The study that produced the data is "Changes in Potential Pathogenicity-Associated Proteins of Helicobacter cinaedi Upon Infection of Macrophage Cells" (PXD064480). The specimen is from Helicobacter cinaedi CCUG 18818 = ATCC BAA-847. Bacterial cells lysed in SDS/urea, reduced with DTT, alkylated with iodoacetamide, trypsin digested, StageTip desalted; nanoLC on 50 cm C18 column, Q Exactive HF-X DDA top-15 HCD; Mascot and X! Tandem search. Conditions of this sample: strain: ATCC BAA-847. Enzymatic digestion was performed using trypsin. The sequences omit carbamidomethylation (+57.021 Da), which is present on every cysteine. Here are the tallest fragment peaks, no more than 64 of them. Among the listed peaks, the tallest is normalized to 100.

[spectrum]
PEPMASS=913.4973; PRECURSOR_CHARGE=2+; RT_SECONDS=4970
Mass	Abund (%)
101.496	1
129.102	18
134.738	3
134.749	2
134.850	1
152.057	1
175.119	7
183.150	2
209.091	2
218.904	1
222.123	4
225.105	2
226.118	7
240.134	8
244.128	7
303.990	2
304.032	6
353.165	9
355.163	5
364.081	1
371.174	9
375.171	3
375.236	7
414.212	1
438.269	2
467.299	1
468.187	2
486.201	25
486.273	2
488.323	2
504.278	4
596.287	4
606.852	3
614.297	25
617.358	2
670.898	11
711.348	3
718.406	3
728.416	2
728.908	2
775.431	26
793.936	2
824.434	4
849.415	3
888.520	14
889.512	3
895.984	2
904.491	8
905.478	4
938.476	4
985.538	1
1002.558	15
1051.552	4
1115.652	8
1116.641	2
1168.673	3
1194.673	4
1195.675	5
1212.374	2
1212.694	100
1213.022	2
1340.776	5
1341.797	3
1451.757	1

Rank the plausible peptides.
[-17.0265]-QKMDKPLNIGTIETVR (prob. 99%)

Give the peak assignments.
y1 (175.119); b2-H2O (222.123); b2 (240.134); int(DK) (244.128); b3-H2O (353.165); b3 (371.174); int(KMD) (375.171); y3 (375.236); int(PLNI) (438.269); b4-H2O (468.187); b4 (486.201); y4 (504.278); b5-H2O (596.287); y11 2+ (606.852); b5 (614.297); y5 (617.358); y12 2+ (670.898); b6 (711.348); y6 (718.406); y13 2+ (728.416); y7 (775.431); y14 2+ (793.936); b7 (824.434); y8 (888.520); parent-H2O 2+ (904.491); b8 (938.476); y9-NH3 (985.538); y9 (1002.558); b9 (1051.552); y10 (1115.652); y11-NH3 (1195.675); y11 (1212.694); b13 (1451.757)

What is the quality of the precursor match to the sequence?
The calculated m/z is 913.4957, so the error is +1.8 ppm.

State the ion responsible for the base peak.
The ion observed at m/z 1212.694 is y11. It represents the last 11 residues (PLNIGTIETVR), charge 1+.